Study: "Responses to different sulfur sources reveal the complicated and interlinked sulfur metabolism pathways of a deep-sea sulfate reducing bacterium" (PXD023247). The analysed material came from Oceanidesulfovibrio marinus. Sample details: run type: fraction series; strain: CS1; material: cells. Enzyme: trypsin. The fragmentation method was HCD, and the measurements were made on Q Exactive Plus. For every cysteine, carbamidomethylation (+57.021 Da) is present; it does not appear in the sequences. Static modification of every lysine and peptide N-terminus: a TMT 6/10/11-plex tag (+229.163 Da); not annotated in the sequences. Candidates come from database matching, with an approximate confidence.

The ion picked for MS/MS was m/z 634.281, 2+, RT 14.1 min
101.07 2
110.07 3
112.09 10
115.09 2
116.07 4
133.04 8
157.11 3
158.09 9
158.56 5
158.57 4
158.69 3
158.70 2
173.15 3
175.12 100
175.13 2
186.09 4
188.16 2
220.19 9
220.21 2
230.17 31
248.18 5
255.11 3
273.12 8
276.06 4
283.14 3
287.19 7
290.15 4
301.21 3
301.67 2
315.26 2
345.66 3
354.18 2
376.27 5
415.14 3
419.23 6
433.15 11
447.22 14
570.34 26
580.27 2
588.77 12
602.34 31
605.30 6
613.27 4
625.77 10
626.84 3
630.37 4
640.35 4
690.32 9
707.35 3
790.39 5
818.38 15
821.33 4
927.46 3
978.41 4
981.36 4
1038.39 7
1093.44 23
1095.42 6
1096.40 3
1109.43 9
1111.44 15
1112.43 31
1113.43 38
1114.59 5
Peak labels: 175.12 y1, 290.15 y2, 821.33 y6, 981.36 y7, 287.19 b1, 447.22 b2, 690.32 b4, 818.38 b5, 978.41 b6, 1093.44 b7, 157.11 y1-H2O, 158.09 y1-NH3, 273.12 y2-NH3, 433.15 y3-NH3, 419.23 a2, 605.30 a3, 790.39 a5, 625.77 precursor-NH3 2+, 186.09 GQ internal, 276.06 CD internal, 101.07 immonium Q, 112.09 immonium R-NH3, 133.04 immonium C(cam), 230.17 whole tag
Sequence: GCWGQCDR
Assignment confidence: 99%
Modified residues: only the fixed ones
Molecular formula: C48[13C]4H79N16[15N]O16S2
Monoisotopic mass: 1266.5437 Da
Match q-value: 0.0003
Protein: Uncharacterized protein (DQK91_06440, A0A6P1ZLH9)
Protein's organism: Oceanidesulfovibrio marinus
Residues whose order the peaks leave open: W3-G4